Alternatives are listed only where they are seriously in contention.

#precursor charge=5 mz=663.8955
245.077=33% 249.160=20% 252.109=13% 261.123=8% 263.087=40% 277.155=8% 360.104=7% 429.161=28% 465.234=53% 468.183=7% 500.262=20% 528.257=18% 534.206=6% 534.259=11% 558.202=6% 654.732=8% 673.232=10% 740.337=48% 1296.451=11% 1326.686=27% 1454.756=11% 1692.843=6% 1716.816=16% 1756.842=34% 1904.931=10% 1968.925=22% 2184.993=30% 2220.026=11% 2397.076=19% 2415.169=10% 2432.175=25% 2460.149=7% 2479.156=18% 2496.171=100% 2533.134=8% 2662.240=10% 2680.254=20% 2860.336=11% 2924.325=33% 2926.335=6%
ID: LYNHPDVRAFLQM[Oxidation]DSPKHQSDPSEDEDE
Confidence in the match: probable
Modifications: oxidation on M13 | Molecular formula: C140H207N39O53S | Monoisotopic mass: 3314.4422 Da | Matched intensity: 67% | Bond coverage: 10 of 27 | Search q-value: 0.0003 | Protein match: Serine/threonine-protein kinase Sgk3 (SGK3, Q96BR1) | Organism: Homo sapiens | Measured neutral mass: 3314.441 Da | Stretches of unproven order: L1-Y2, N3-H4, P5-D6, V7-L11, M13-D14, S15-D21, P22-S23, E24-D25, D27-E28
Fragment matches: 263.087 y2; 277.155 b2; 528.257 b4; 740.337 b6; 1326.686 b11; 1454.756 b12; 1716.816 b14; 2496.171 b21; 2680.254 b23; 2924.325 b25; 245.077 y2-H2O; 2432.175 b21-CH4SO; 2479.156 b21-NH3; 2662.240 b23-H2O; 2860.336 b25-CH4SO; 249.160 a2; 500.262 a4; 252.109 internal NH; 360.104 internal DED; 429.161 internal DPSE; 468.183 internal HQSD; 558.202 internal PSEDE; 673.232 internal PSEDED

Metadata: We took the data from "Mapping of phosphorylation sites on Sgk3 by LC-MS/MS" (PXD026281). The material is from Homo sapiens. Sample details: strain: HEK 293T cells (expression host); material: purified recombinant Sgk3 protein; extract: GluC digest. Proteins were subjected to digestion with Glu-C. Acquisition instrument: Q Exactive. Note that fragments of known charge are reported as if singly charged.